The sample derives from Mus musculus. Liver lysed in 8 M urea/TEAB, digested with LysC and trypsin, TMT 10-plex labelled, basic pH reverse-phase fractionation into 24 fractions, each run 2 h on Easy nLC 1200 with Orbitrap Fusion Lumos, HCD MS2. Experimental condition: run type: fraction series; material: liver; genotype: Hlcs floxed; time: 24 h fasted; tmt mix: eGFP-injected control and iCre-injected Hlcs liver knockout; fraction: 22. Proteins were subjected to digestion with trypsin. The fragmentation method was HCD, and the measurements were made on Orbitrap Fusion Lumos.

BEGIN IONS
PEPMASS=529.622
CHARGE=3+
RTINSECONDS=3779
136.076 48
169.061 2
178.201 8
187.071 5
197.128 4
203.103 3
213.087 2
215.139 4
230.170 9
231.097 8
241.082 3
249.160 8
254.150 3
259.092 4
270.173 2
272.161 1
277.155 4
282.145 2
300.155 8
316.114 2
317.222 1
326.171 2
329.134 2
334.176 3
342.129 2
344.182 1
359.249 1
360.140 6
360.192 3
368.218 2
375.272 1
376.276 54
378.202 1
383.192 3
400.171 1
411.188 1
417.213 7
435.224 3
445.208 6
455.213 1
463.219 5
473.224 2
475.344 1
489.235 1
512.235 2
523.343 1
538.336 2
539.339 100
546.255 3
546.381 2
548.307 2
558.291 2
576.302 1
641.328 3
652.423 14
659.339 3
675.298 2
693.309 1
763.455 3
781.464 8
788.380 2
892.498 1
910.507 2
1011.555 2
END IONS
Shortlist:
  EGLYITEEIYK(+229.16) - 99%
Modifications: a TMT 6/10/11-plex tag on K11 | Elemental formula: C71[13C]4H116N13[15N]O23 | Monoisotopic mass: 1585.8442 Da | Matched intensity: 87% | Bonds covered: 9 of 10 | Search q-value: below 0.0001 | Organism: Mus musculus | Measured neutral mass: 1585.844 Da | Residues whose order the peaks leave open: E1-G2
Interpreted peaks:
136.076	Y immonium
169.061	b2-H2O+
187.071	b2+
197.128	int(IT-H2O)
203.103	int(TE-CO)
213.087	int(TE-H2O)
215.139	int(IT)
230.170	whole tag
231.097	int(TE)
241.082	int(EE-H2O)
249.160	int(LY-CO)
259.092	int(EE)
270.173	y2++
272.161	a3+
277.155	int(LY)
282.145	b3-H2O+
300.155	b3+
326.171	int(ITE-H2O)
334.176	int(GLY)
342.129	int(TEE-H2O)
344.182	int(ITE)
359.249	y1-NH3+
360.140	int(TEE)
360.192	int(YIT-H2O)
376.276	y1+
378.202	int(YIT)
435.224	a4+
445.208	b4-H2O+
463.219	b4+
473.224	int(ITEE)
539.339	y2+
548.307	a5+
558.291	b5-H2O+
576.302	b5+
652.423	y3+
659.339	b6-H2O+
763.455	y4-H2O+
781.464	y4+
788.380	b7-H2O+
892.498	y5-H2O+
910.507	y5+
1011.555	y6+